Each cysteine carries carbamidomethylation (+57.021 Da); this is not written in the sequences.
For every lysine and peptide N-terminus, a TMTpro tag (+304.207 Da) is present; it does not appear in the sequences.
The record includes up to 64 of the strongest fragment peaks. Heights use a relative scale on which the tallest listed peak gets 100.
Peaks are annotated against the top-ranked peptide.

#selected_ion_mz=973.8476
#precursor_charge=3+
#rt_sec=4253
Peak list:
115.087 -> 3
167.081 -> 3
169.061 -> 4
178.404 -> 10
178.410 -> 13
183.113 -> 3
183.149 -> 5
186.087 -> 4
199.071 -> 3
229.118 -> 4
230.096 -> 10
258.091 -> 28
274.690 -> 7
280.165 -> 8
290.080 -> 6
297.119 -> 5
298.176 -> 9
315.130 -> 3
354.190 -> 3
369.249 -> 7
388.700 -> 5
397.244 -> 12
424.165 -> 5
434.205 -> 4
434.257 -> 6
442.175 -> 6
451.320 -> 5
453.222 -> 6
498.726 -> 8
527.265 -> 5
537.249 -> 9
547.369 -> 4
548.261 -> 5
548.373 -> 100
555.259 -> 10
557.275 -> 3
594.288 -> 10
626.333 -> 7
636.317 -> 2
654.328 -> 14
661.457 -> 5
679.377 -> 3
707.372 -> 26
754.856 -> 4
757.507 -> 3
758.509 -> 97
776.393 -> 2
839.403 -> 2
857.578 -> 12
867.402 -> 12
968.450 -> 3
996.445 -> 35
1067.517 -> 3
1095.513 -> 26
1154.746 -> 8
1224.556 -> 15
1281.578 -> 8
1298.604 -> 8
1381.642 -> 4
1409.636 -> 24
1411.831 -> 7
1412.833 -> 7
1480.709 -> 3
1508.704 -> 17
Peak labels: y1 = 451.320, y2 = 548.373, y2²⁺ = 274.690, y3 = 661.457, y4 = 758.509, y5 = 857.578, y8 = 1154.746, y10 = 1411.831, b1 = 434.257, b2 = 594.288, b3 = 707.372, b4 = 867.402, b5 = 996.445, b6 = 1095.513, b7 = 1224.556, b8 = 1281.578, b9 = 1409.636, b10 = 1508.704, a3 = 679.377, a4 = 839.403, a5 = 968.450, a6 = 1067.517, a9 = 1381.642, a10 = 1480.709, int(GQ) = 186.087, int(EV) = 229.118, int(PC-CO) = 230.096, int(PC) = 258.091, int(PSL-H2O) = 280.165, int(CE) = 290.080, int(EGQ-H2O) = 297.119, int(PSL) = 298.176, int(EGQ) = 315.130, int(PSLV) = 397.244, int(PCPS) = 442.175, int(PCPSL) = 555.259, int(PCPSLV) = 654.328, y10 iso1 = 1412.833
Candidate sequences:
#1 ECICEVEGQVPCPSLVPLPK (99%)
Chemical formula: C115[13C]14H213N27[15N]4O38S3
Monoisotopic mass: 2918.5201 Da
Explained intensity: 81%
Cleavages seen: 16 of 19
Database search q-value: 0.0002
From protein: Small ribosomal subunit protein mS25 (MRPS25, P82663)
Protein positions: 138-157
Taxon: Homo sapiens
Neutral mass: 2918.521 Da
Order not shown by the fragments: P11-C12, P13-L15

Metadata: Taxonomy: Homo sapiens. Digestion of the proteins employed trypsin. Fragment spectra were generated by HCD and measured on Orbitrap Fusion Lumos.